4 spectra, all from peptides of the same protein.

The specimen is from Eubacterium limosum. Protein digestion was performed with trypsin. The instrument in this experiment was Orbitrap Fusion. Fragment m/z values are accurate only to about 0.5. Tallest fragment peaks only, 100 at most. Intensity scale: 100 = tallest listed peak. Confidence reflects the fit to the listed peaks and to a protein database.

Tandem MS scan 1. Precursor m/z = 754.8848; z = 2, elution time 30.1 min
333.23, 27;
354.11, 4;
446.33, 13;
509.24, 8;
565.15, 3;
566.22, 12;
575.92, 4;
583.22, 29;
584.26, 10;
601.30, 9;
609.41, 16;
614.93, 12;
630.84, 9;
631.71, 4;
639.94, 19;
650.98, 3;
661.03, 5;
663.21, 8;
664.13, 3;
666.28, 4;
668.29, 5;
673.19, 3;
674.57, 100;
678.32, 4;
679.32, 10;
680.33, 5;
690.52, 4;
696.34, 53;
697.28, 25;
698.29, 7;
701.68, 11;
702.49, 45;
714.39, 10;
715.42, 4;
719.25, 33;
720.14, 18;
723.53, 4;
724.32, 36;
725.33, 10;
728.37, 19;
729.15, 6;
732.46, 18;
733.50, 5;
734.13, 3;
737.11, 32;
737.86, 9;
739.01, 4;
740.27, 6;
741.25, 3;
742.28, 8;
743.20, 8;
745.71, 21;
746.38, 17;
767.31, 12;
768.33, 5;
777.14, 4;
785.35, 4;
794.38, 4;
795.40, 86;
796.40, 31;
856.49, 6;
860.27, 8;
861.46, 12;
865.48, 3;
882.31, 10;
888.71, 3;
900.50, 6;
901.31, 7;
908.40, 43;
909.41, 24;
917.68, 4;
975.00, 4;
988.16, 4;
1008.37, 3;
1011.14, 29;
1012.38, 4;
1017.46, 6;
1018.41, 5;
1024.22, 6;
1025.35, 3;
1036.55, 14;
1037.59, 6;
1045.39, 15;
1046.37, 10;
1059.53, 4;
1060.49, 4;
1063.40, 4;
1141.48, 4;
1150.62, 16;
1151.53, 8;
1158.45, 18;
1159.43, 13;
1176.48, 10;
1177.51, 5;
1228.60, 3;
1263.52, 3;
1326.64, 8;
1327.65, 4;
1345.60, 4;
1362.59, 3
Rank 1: ETQNQIADYLSVK
Chance of being right: 0.99
Marked peaks:
* 333.23 = y3
* 446.33 = y4
* 583.22 = b5-H2O
* 601.30 = b5
* 609.41 = y5
* 630.84 = y11-H2O^2
* 639.94 = y11^2
* 696.34 = b6-H2O
* 714.39 = b6
* 715.42 = b6 iso1
* 724.32 = y6
* 725.33 = y6 iso1
* 745.71 = precursor-H2O^2
* 767.31 = b7-H2O
* 785.35 = b7
* 795.40 = y7
* 796.40 = y7 iso1
* 882.31 = b8-H2O
* 900.50 = b8
* 908.40 = y8
* 909.41 = y8 iso1
* 1036.55 = y9
* 1037.59 = y9 iso1
* 1045.39 = b9-H2O
* 1046.37 = b9-H2O iso1
* 1063.40 = b9
* 1150.62 = y10
* 1151.53 = y10 iso1
* 1158.45 = b10-H2O
* 1159.43 = b10-H2O iso1
* 1176.48 = b10
* 1177.51 = b10 iso1
* 1263.52 = b11
* 1345.60 = b12-NH3
* 1362.59 = b12

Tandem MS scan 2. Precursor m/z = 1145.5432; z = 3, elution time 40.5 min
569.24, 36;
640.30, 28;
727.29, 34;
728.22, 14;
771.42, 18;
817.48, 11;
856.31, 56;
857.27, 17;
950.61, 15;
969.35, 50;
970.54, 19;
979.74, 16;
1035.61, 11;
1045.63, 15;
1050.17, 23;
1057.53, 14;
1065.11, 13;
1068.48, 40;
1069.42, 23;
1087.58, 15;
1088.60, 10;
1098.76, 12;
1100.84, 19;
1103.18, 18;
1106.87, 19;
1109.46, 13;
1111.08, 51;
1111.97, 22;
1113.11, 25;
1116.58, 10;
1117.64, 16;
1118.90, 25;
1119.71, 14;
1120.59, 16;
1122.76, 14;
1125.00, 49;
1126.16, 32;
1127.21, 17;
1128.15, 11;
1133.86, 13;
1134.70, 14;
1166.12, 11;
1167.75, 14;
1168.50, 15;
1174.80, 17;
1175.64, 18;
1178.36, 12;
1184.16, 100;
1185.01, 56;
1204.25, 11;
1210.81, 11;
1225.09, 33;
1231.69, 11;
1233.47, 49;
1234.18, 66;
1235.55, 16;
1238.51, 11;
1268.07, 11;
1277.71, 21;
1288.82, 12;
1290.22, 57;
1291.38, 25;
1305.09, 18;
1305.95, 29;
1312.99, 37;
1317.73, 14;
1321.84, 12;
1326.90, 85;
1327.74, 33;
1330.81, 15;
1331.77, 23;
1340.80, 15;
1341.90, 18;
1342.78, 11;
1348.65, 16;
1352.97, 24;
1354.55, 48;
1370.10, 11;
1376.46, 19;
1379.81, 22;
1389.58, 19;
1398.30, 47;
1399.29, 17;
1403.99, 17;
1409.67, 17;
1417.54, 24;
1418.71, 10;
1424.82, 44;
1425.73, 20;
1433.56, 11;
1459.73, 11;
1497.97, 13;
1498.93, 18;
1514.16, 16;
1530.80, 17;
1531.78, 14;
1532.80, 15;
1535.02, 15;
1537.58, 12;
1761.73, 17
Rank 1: YPVAVAGIMGGANSEITENTEYVVLESAC(cam)FDK
Chance of being right: 0.99
Marked peaks:
* 569.24 = y4
* 640.30 = y5
* 727.29 = y6
* 728.22 = y6 iso1
* 771.42 = b8
* 856.31 = y7
* 857.27 = y7 iso1
* 969.35 = y8
* 970.54 = y8 iso1
* 1068.48 = y9
* 1069.42 = y9 iso1
* 1087.58 = b12
* 1088.60 = b12 iso1
* 1117.64 = y19^2
* 1134.70 = b22^2
* 1174.80 = y20^2
* 1184.16 = b23^2
* 1233.47 = b24^2
* 1238.51 = y22^2
* 1290.22 = b25^2
* 1354.55 = b26^2
* 1398.30 = b27^2
* 1417.54 = y26^2 or b15
* 1424.82 = b28-H2O^2
* 1459.73 = y12
* 1514.16 = b29^2
* 1530.80 = b16
* 1531.78 = b16 iso1

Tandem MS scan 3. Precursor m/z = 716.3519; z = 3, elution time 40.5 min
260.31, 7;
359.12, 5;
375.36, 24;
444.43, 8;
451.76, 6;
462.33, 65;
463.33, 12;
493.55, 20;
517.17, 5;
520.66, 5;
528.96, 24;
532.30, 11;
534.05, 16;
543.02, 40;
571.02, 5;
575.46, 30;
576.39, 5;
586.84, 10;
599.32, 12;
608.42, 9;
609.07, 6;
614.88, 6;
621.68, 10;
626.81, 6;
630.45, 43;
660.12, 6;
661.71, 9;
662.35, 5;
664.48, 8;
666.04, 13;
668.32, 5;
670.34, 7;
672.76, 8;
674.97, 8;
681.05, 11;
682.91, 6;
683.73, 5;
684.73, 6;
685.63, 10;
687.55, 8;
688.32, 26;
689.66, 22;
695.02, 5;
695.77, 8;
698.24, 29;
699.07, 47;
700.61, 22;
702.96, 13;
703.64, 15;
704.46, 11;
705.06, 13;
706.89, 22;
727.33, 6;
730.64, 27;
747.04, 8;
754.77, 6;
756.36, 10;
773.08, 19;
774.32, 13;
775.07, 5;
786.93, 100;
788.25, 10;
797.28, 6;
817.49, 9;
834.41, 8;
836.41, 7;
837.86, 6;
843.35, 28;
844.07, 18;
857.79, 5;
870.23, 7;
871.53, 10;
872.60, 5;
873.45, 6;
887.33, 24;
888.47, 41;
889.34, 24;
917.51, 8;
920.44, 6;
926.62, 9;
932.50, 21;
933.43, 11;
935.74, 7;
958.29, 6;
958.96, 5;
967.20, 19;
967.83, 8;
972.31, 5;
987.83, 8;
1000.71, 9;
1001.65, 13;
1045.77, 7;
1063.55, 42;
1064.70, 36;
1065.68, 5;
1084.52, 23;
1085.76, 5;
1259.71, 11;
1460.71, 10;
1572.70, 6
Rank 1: TLTDDDINPVMDEILSDLK
Chance of being right: 0.99
Marked peaks:
* 260.31 = y2
* 375.36 = y3
* 462.33 = y4
* 463.33 = y4 iso1
* 493.55 = b9^2
* 532.30 = y9^2
* 543.02 = b10^2
* 575.46 = y5
* 576.39 = y5 iso1
* 599.32 = b11-H2O^2
* 608.42 = b11^2
* 630.45 = y11^2
* 666.04 = b12^2
* 687.55 = y12^2
* 688.32 = y6
* 730.64 = b13^2
* 756.36 = b7-H2O
* 786.93 = b14^2
* 817.49 = y7
* 834.41 = b15-H2O^2
* 843.35 = b15^2
* 887.33 = b16^2
* 888.47 = b8
* 889.34 = b8 iso1
* 932.50 = y8
* 933.43 = y8 iso1
* 967.20 = y17^2
* 1063.55 = y9
* 1084.52 = b10
* 1259.71 = y11
* 1572.70 = b14

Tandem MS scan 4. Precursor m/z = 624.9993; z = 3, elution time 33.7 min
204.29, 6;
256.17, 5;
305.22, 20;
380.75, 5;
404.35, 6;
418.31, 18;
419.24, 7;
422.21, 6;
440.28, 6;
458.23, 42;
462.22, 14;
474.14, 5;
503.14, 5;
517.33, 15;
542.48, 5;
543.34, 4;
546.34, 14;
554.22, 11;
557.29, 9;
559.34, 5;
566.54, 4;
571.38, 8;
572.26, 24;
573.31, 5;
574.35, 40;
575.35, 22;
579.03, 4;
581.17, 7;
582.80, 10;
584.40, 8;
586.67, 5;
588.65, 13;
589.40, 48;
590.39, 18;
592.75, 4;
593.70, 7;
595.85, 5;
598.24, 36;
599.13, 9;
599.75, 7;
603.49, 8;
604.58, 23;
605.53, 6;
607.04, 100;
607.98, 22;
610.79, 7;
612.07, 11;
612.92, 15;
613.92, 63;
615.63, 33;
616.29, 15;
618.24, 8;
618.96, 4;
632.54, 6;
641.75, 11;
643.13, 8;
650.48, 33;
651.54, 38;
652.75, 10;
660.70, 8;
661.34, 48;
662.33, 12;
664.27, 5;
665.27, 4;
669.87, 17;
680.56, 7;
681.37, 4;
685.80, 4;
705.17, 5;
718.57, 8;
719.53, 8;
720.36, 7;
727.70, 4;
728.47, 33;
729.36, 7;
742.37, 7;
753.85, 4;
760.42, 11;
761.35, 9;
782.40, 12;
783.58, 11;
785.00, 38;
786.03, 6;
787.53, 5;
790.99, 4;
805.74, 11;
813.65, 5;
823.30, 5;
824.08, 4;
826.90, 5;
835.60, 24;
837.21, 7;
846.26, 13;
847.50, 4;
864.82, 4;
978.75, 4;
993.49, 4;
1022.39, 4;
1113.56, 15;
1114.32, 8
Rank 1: VETIEPISDEVSGVITGK
Chance of being right: 0.99
Marked peaks:
* 305.22 = y3
* 418.31 = y4
* 517.33 = y5
* 546.34 = y11^2
* 554.22 = b5-H2O
* 557.29 = b10^2 or y6-NH3
* 572.26 = b5
* 573.31 = b5 iso1
* 574.35 = y6
* 607.04 = b11^2
* 650.48 = b12^2
* 651.54 = y13^2
* 661.34 = y7
* 662.33 = y7 iso1
* 669.87 = b13-H2O^2
* 728.47 = b14^2
* 760.42 = y8
* 782.40 = b7
* 785.00 = b15^2
* 835.60 = b16^2
* 1113.56 = b10

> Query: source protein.
Phenylalanine--tRNA ligase beta subunit (pheT, A0AAC9W4F7).

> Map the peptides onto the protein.
VETIEPISDEVSGVITGK (32-49), ETQNQIADYLSVK (203-215), YPVAVAGIMGGANSEITENTEYVVLESACFDK (317-348), TLTDDDINPVMDEILSDLK (767-785).

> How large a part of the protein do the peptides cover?
The sequence coverage is 82 of 794 residues, equal to 10%.